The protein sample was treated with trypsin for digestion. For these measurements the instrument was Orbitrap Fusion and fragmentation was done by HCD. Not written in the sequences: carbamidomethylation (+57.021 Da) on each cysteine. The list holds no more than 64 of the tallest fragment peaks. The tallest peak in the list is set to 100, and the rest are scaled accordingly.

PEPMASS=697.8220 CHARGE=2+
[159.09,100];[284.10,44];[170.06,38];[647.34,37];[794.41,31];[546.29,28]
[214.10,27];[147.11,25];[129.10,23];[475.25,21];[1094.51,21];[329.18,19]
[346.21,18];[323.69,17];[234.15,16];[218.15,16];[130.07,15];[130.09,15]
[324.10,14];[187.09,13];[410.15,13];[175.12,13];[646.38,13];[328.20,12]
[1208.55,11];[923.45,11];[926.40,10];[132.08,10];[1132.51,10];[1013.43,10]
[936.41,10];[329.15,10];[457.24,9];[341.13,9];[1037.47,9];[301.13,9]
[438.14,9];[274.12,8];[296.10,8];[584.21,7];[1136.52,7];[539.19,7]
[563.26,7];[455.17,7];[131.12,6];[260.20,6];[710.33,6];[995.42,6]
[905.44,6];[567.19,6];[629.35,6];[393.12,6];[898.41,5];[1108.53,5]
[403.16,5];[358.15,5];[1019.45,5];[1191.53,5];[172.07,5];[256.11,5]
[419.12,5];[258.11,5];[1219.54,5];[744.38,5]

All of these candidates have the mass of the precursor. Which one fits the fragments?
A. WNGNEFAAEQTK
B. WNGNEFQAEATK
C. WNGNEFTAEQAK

The answer is WNGNEFTAEQAK, option C. A count of matched b and y ions gives 9 for A, 9 for B and 12 for C.

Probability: 99%
Peaks accounted for: y1 147.11, y2 218.15, y3 346.21, y4 475.25, y5 546.29, y6 647.34, y7 794.41, y8 923.45, y10 1094.51, y11 1208.55, b2 301.13, b3 358.15, y1-H2O 129.10, y1-NH3 130.09, y3-H2O 328.20, y3-NH3 329.18, y4-H2O 457.24, y8-H2O 905.44, y11-NH3 1191.53, b2-NH3 284.10, b3-NH3 341.13, b4-NH3 455.17, b5-NH3 584.21, internal-NG 172.07, internal-EQ 258.11, internal-AEQ 329.15, immonium W 159.09
Apparently also in the isolation window: RNYEFSESFSK, charge 2, m/z 697.32; its peaks: y2 234.15, b4 563.26, b5 710.33, b7 926.40, b8 1013.43